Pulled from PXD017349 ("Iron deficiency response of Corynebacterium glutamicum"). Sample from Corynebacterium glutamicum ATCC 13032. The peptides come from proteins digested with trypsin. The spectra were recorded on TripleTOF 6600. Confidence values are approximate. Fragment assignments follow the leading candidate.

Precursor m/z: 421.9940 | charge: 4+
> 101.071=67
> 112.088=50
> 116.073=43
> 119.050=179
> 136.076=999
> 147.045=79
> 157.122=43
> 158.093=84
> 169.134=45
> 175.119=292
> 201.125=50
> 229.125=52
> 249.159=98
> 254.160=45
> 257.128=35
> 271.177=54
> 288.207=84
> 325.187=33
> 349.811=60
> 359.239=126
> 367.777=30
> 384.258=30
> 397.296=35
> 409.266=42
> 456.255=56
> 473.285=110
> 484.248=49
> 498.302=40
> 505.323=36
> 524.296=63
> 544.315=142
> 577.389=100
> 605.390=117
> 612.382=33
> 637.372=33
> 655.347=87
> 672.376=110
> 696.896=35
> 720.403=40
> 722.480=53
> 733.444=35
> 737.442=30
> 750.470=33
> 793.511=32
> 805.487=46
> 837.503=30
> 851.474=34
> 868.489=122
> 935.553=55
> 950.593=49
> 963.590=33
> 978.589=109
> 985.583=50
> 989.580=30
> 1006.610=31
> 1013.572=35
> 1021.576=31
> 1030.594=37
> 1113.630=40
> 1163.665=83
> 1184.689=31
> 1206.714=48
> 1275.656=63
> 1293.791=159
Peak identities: 136.076 (immonium Y); 175.119 (y1); 1293.791 (y11); 544.315 (y5); 359.239 (y3); 868.489 (y8); 672.376 (y6); 473.285 (y4); 249.159 (a2); 655.347 (y6-17); 288.207 (y2); 158.093 (y1-17); 1163.665 (y10-17); 101.071 (immonium Q); 456.255 (y4-17); 271.177 (y2-17); 112.088 (immonium R-17); 254.160 (internal RP); 498.302 (b8-18^2); 1013.572 (b8); 851.474 (y8-17); 325.187 (internal PVQ)
Best candidate: YLDLRRPVQANALR - 0.99
Modifications: none
Bond coverage: 8 of 13
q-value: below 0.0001
Protein: Aspartate--tRNA(Asp/Asn) ligase (aspS, Q8NQ19)
Location: 130-143
Neutral mass: 1683.947 Da
Residues whose order the peaks leave open: Y1-D3, L4-R6, P7-V8